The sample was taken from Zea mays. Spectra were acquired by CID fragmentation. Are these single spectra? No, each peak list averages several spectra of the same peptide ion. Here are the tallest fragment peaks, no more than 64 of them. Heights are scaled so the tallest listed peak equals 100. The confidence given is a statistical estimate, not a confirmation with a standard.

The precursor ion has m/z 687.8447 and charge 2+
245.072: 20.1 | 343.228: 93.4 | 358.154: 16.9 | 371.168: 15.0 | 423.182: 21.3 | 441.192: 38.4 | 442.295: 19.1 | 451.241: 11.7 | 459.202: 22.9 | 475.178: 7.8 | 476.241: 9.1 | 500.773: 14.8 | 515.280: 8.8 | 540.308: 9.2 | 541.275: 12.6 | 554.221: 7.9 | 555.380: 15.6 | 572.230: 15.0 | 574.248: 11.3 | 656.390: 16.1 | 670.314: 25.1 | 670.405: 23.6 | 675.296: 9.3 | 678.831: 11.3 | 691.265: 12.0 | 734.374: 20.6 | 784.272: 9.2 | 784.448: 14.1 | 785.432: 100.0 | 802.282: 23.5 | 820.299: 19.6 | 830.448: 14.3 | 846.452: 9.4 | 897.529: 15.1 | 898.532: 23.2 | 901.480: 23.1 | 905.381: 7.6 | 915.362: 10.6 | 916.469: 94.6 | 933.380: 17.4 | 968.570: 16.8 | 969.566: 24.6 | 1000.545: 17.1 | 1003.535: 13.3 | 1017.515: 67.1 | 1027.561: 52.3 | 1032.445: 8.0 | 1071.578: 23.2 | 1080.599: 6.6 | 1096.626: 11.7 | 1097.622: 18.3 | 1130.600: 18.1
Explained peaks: 343.228 is y3 +PVK, 442.295 is y4 +V, 555.380 is y5 +I, 670.405 is y6 +D, 785.432 is y7 +D, 916.469 is y8 +M, 1017.515 is y9 +T, 1130.600 is y10 +L, 245.072 is b2 +ED, 358.154 is b3 +L, 459.202 is b4 +T, 820.299 is b7 +MDD, 933.380 is b8 +I, 1032.445 is b9 +V, 441.192 is b4-H2O, 572.230 is b5-H2O, 802.282 is b7-H2O, 915.362 is b8-H2O, 905.381 is a8, 678.831 is precursor-H2O 2+, 475.178 is internal-MDDI
Likeliest peptide: EDLTMDDIVPVK
Conf.: almost certain, 99%
Competing matches: none found
Chemical formula: C59H99N13O22S | Matched intensity: 57% | Backbone bonds with an ion: 8 of 11 | Order not shown by the fragments: E1-D2, P10-K12